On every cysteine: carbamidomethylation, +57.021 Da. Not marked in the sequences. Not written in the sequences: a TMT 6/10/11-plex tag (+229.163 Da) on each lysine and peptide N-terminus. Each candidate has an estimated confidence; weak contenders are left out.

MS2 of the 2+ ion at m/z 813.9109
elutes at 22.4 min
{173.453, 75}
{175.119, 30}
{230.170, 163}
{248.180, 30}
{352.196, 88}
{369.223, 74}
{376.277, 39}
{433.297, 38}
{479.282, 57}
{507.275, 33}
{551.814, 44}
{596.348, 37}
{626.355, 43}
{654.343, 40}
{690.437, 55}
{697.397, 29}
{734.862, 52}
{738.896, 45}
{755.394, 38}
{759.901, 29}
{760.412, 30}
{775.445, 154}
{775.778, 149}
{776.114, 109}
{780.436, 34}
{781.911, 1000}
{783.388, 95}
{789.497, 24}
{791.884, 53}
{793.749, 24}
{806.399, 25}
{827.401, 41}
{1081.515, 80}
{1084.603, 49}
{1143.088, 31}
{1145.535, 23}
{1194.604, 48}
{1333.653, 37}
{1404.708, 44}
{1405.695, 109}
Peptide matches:
1) GGYFEM(+15.99)TNLPPR: 75%
2) GGYFEM(+15.99)TNIPPR: 25%
These differ only by I and L, which have the same mass.
Marked peaks (top candidate):
| m/z | ion |
|---|---|
| 175.119 | y1 |
| 369.223 | y3 |
| 596.348 | y5 |
| 697.397 | y6 |
| 507.275 | b3 |
| 654.343 | b4 |
| 783.388 | b5 |
| 352.196 | y3-NH3 |
| 780.436 | y7-CH4SO |
| 827.401 | y7-NH3 |
| 1081.515 | b8-CH4SO |
| 1194.604 | b9-CH4SO |
| 479.282 | a3 |
| 755.394 | a5 |
| 781.911 | parent-CH4SO 2+ |
| 230.170 | tag ion |

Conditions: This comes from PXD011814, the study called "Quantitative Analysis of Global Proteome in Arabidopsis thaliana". Derived from Arabidopsis thaliana. Recorded for this sample: material: seedling. The protein sample was treated with trypsin for digestion. Spectra from Q Exactive, fragmentation method HCD.